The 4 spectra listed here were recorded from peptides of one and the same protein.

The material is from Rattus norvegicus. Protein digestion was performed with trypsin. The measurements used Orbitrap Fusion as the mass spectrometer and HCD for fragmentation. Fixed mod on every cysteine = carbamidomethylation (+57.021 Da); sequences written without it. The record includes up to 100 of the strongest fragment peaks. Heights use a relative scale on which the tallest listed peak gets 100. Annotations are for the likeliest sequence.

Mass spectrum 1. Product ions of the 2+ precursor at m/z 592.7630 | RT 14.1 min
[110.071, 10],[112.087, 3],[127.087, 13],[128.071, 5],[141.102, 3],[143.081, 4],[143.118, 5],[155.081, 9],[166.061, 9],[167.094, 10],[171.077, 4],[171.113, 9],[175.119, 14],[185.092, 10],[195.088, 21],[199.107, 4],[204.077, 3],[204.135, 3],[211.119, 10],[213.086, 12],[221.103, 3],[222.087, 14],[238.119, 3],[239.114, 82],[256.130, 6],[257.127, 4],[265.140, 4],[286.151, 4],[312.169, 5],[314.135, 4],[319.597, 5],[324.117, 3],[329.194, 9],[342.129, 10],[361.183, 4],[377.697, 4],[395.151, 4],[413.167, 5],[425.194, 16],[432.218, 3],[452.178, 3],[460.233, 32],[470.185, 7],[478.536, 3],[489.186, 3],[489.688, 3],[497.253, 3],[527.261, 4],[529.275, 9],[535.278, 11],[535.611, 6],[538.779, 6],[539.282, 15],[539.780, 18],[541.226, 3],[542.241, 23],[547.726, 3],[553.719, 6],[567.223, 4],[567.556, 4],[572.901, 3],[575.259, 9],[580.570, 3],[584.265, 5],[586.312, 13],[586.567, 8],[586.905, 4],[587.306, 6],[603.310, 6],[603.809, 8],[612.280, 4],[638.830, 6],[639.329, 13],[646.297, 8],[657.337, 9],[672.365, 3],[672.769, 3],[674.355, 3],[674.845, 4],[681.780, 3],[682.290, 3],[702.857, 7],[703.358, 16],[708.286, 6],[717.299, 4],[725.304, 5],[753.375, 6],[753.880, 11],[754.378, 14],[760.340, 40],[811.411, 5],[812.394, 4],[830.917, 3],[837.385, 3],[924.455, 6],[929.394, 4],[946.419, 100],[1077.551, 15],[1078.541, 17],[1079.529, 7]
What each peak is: 110.071 immonium H | 112.087 immonium R-NH3 | 127.087 int. PG-CO | 155.081 int. PG | 175.119 y1 | 211.119 a2 | 221.103 b2-H2O | 239.114 b2 | 312.169 y3-NH3 | 329.194 y3 | 425.194 b3 | 460.233 y4 | 542.241 y9^2 | 575.259 y5 | 646.297 y6 | 725.304 b6 | 760.340 y7 | 929.394 y8-NH3 | 946.419 y8
Putative peptide: THWNADMPGR, probability 0.90

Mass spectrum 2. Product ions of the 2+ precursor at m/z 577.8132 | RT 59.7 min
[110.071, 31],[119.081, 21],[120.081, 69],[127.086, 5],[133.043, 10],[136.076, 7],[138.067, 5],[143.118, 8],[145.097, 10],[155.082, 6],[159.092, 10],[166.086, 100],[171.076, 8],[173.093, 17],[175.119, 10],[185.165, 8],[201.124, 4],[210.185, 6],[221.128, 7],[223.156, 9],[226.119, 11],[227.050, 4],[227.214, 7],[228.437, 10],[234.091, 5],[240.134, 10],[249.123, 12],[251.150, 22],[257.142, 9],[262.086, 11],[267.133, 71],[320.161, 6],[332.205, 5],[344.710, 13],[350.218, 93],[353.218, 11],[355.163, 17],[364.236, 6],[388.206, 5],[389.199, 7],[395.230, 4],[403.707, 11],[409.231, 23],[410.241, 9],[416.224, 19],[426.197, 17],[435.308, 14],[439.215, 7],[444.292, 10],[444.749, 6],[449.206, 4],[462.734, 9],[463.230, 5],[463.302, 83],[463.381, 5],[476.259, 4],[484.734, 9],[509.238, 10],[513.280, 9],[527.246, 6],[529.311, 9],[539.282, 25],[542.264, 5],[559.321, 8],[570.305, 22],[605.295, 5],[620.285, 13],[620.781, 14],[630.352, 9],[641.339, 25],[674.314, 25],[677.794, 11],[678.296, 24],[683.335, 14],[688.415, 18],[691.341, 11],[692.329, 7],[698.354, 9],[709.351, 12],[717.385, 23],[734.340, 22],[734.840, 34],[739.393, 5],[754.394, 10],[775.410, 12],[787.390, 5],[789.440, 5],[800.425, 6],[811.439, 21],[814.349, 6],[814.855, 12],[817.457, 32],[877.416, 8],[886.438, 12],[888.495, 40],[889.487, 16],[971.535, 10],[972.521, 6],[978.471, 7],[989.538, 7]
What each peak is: 110.071 immonium H | 120.081 immonium F | 145.097 int. AT-CO | 155.082 int. AT-H2O | 166.086 y1 | 173.093 int. AT | 185.165 a2 | 223.156 int. LH-CO | 226.119 int. PQ | 249.123 y2-H2O | 251.150 int. LH | 267.133 y2 | 320.161 y3-H2O | 332.205 b3-H2O | 344.710 b6^2 | 350.218 b3 | 355.163 int. PQE | 364.236 int. LHI | 409.231 b7^2 | 426.197 int. PQEA | 435.308 a4 | 444.749 b8^2 | 449.206 y4-H2O | 462.734 y8-H2O^2 | 463.302 b4 | 476.259 int. HIPQ | 527.246 int. PQEAT | 674.314 y6-H2O | 688.415 b6 | 692.329 y6 | 787.390 y7-H2O | 800.425 b7-NH3 | 817.457 b7 | 888.495 b8 | 971.535 b9-H2O | 972.521 b9-NH3 | 989.538 b9
Putative peptide: VLHIPQEATF, probability 0.99

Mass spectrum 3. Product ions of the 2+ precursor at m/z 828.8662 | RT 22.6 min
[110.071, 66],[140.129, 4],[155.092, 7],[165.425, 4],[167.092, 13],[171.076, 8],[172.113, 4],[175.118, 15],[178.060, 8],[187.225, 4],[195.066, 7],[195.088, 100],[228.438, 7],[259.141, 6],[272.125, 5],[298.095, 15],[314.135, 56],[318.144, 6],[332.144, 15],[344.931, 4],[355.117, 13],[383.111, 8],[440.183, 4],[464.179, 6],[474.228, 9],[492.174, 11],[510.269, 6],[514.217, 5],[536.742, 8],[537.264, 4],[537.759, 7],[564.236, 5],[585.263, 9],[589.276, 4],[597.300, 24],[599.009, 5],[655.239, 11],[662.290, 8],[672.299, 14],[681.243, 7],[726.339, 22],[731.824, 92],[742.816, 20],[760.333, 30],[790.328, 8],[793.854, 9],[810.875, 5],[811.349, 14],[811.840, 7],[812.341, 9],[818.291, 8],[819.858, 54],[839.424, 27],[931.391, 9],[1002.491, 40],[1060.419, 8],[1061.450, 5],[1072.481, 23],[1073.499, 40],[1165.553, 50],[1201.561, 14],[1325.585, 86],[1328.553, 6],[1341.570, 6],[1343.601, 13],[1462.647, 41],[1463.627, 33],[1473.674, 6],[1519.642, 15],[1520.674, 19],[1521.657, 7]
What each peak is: 110.071 immonium H | 167.092 a2 | 175.118 y1 | 195.088 b2 | 259.141 y2-NH3 | 298.095 int. HC | 314.135 b3-H2O | 332.144 b3 | 355.117 int. GHC | 464.179 a4 | 492.174 b4 | 510.269 y4 | 597.300 y5 | 655.239 b5 | 726.339 y6 | 731.824 y11^2 | 760.333 y12^2 | 818.291 b6 | 819.858 precursor-H2O^2 | 839.424 y7 | 931.391 b7 | 1002.491 y8 | 1060.419 b8 | 1165.553 y9 | 1325.585 y10 | 1462.647 y11 | 1519.642 y12
Putative peptide: HGHCYYIESSFTR, probability 0.99

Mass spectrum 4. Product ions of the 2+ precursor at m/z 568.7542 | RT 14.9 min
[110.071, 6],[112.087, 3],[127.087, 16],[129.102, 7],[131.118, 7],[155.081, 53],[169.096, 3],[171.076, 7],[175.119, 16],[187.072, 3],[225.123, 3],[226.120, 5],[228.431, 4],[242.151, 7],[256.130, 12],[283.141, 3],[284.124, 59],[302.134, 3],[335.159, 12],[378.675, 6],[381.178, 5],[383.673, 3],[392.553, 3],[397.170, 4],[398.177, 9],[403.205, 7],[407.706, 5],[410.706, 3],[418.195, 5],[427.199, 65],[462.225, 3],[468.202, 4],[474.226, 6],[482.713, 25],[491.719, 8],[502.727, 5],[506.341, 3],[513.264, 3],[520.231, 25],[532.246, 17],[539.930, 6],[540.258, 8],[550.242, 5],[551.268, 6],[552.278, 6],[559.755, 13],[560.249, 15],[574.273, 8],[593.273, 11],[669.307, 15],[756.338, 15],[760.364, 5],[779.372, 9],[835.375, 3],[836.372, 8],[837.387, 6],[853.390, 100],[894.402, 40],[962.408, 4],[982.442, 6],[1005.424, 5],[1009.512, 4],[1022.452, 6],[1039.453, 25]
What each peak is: 110.071 immonium H | 112.087 immonium R-NH3 | 127.087 a2 | 155.081 b2 | 175.119 y1 | 187.072 int. GE | 256.130 a3 | 284.124 b3 | 335.159 y5^2 | 378.675 y6^2 | 381.178 b4 | 403.205 y3 | 418.195 y7-H2O^2 | 427.199 y7^2 | 482.713 y8-H2O^2 | 491.719 y8^2 | 520.231 y9^2 | 532.246 y4 | 559.755 precursor-H2O^2 | 560.249 precursor-NH3^2 | 669.307 y5 | 756.338 y6 | 835.375 y7-H2O | 836.372 y7-NH3 | 853.390 y7 | 962.408 b9 | 982.442 y8 | 1039.453 y9
Putative peptide: PGEPSHENNR, probability 0.90

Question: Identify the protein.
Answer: Macrophage mannose receptor 1 (Mrc1, D3ZD31).

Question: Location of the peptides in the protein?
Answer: PGEPSHENNR (457-466), THWNADMPGR (594-603), HGHCYYIESSFTR (1248-1260), VLHIPQEATF (1422-1431).

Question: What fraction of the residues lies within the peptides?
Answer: 3%, that is 43 of 1463 residues.